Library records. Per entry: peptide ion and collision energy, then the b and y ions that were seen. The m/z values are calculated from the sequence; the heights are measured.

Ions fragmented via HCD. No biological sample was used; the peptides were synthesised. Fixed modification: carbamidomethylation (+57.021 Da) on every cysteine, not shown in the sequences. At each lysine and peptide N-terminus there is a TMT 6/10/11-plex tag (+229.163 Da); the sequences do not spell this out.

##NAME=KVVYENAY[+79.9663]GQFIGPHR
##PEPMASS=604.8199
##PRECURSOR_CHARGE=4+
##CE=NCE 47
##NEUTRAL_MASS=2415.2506
|mass/charge|INTENSITY|Ion|
|---|---|---|
|596.3605|100.0|b6++|
|539.3391|89.0|b5++|
|466.2521|77.0|y4|
|393.2861|75.0|b3++|
|175.1190|59.0|y1|
|474.8178|48.0|b4++|
|631.8791|34.0|b7++|
|579.3362|32.0|y5|
|343.7519|31.0|b2++|
|409.2306|18.0|y3|
|726.4045|15.0|y6|
|294.2177|14.0|b1++|
|312.1779|12.0|y2|
|785.5649|9.0|b3|
|911.4846|8.0|y8|
|205.1190|7.0|y3++|
|686.4965|7.0|b2|
|1077.6709|7.0|b5|
|233.6297|6.0|y4++|
|753.3939|4.0|b8++|
|781.9047|4.0|b9++|
|1191.7137|4.0|b6|
|137.0817|3.0|y3+++|
|948.6282|3.0|b4|

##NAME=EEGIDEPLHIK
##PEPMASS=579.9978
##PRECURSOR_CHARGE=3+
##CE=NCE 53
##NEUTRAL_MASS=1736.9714
|mass/charge|INTENSITY|Ion|
|---|---|---|
|376.2757|100.0|y1|
|773.3879|92.0|b5|
|545.2769|88.0|b3|
|489.3598|69.0|y2|
|488.2554|46.0|b2|
|359.2128|37.0|b1|
|658.3609|24.0|b4|
|902.4305|16.0|b6|
|626.4187|11.0|y3|
|313.7130|9.0|y3++|
|739.5027|2.0|y4|
|999.4832|2.0|b7|

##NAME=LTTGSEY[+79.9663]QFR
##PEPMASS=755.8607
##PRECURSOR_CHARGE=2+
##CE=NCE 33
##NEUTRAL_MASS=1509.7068
|mass/charge|INTENSITY|Ion|
|---|---|---|
|343.2543|100.0|b1|
|1168.4670|77.0|y9|
|175.1190|72.0|y1|
|818.4457|63.0|b6|
|444.3019|50.0|b2|
|1067.4193|39.0|y8|
|966.3717|36.0|y7|
|545.3496|32.0|b3|
|1189.5339|32.0|b8|
|1336.6024|31.0|b9|
|693.2756|28.0|y4|
|1061.4753|21.0|b7|
|602.3711|20.0|b4|
|322.1874|18.0|y2|
|689.4031|18.0|b5|
|909.3502|14.0|y6|
|450.2459|8.0|y3|
|822.3182|8.0|y5|

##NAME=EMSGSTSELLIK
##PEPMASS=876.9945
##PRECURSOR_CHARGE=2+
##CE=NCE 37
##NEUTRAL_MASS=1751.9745
|mass/charge|INTENSITY|Ion|
|---|---|---|
|376.2757|100.0|y1|
|1038.4611|40.0|b8|
|359.2128|37.0|b1|
|1151.5452|31.0|b9|
|489.3598|29.0|y2|
|1264.6293|24.0|b10|
|490.2533|19.0|b2|
|602.4438|17.0|y3|
|1377.7133|13.0|b11|
|577.2853|12.0|b3|
|715.5280|11.0|y4|
|721.3388|11.0|b5|
|634.3068|9.0|b4|
|909.4185|9.0|b7|
|822.3865|8.0|b6|
|1394.7762|8.0|y11|
|931.6025|7.0|y6|
|1263.7357|6.0|y10|
|1176.7037|5.0|y9|
|1032.6503|4.0|y7|
|1119.6823|3.0|y8|
|632.3715|1.0|y10++|

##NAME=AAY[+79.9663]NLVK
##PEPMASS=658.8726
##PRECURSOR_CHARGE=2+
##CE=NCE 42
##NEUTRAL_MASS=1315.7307
|mass/charge|INTENSITY|Ion|
|---|---|---|
|376.2757|100.0|y1|
|301.2073|59.0|b1|
|729.3170|44.0|b4|
|475.3441|42.0|y2|
|372.2444|40.0|b2|
|842.4011|29.0|b5|
|615.2741|18.0|b3|
|588.4282|16.0|y3|
|941.4695|16.0|b6|
|702.4711|15.0|y4|
|1016.5379|8.0|y6|
|945.5008|4.0|y5|

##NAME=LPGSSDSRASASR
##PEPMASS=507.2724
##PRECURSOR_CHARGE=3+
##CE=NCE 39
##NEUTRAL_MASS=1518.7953
|mass/charge|INTENSITY|Ion|
|---|---|---|
|367.6988|100.0|y7++|
|589.2814|32.0|y12++|
|343.2543|24.0|b1|
|175.1190|20.0|y1|
|491.2572|17.0|y5|
|786.4195|16.0|b6|
|420.2201|8.0|y4|
|584.3605|5.0|b4|
|497.3285|4.0|b3|
|629.8331|3.0|b11++|
|673.3491|3.0|b12++|
|262.1510|2.0|y2|
|324.1828|2.0|y6++|
|333.1881|2.0|y3|
|515.2800|2.0|b8++|
|594.3145|1.0|b10++|
|734.3904|1.0|y7|

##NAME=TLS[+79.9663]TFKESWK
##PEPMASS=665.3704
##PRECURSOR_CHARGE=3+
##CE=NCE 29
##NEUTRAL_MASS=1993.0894
|mass/charge|INTENSITY|Ion|
|---|---|---|
|692.4055|100.0|y7++|
|568.3474|43.0|y5++|
|376.2757|35.0|y1|
|649.3871|35.0|y3|
|608.8408|25.0|b6++|
|673.3621|25.0|b7++|
|444.3019|23.0|b2|
|641.8817|22.0|y6++|
|778.4297|22.0|y4|
|331.2179|18.0|b1|
|562.3550|15.0|y2|
|716.8781|9.0|b8++|
|775.9047|7.0|y8++|

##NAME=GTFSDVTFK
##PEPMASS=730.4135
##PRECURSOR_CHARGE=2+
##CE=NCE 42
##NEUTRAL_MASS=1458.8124
|mass/charge|INTENSITY|Ion|
|---|---|---|
|737.3668|100.0|b5|
|376.2757|43.0|y1|
|523.3442|29.0|y2|
|388.2393|28.0|b2|
|624.3918|27.0|y3|
|287.1917|24.0|b1|
|723.4603|21.0|y4|
|836.4351|18.0|b6|
|535.3077|16.0|b3|
|937.4828|13.0|b7|
|622.3398|10.0|b4|
|925.5192|6.0|y6|
|838.4872|5.0|y5|
|1072.5876|4.0|y7|
|1084.5513|3.0|b8|
|1173.6353|2.0|y8|

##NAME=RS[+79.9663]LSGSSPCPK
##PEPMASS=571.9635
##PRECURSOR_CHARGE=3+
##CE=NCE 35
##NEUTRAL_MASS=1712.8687
|mass/charge|INTENSITY|Ion|
|---|---|---|
|473.3285|100.0|y2|
|730.4119|28.0|y4|
|365.7096|17.0|y4++|
|376.2757|14.0|y1|
|633.3591|12.0|y3|
|277.1385|10.0|b2++|
|237.1679|7.0|y2++|
|621.2810|6.0|b9++|
|492.7393|5.0|b7++|
|581.3104|5.0|y9++|
|377.1965|4.0|b4++|
|405.7072|4.0|b5++|
|817.4440|4.0|y5|
|961.4974|4.0|y7|
|449.2233|3.0|b6++|
|904.4760|3.0|y6|
|193.6393|2.0|b1++|
|541.2657|2.0|b8++|
|386.2713|1.0|b1|
|1048.5294|1.0|y8|

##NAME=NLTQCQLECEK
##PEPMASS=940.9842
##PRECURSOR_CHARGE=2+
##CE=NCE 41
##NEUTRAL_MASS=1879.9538
|mass/charge|INTENSITY|Ion|
|---|---|---|
|344.2131|100.0|b1|
|376.2757|43.0|y1|
|457.2972|40.0|b2|
|558.3448|30.0|b3|
|665.3490|26.0|y3|
|686.4034|18.0|b4|
|794.3916|18.0|y4|
|974.4927|16.0|b6|
|846.4341|15.0|b5|
|505.3183|12.0|y2|
|907.4756|11.0|y5|
|1087.5768|7.0|b7|
|1195.5648|5.0|y7|
|1216.6194|4.0|b8|
|1035.5342|3.0|y6|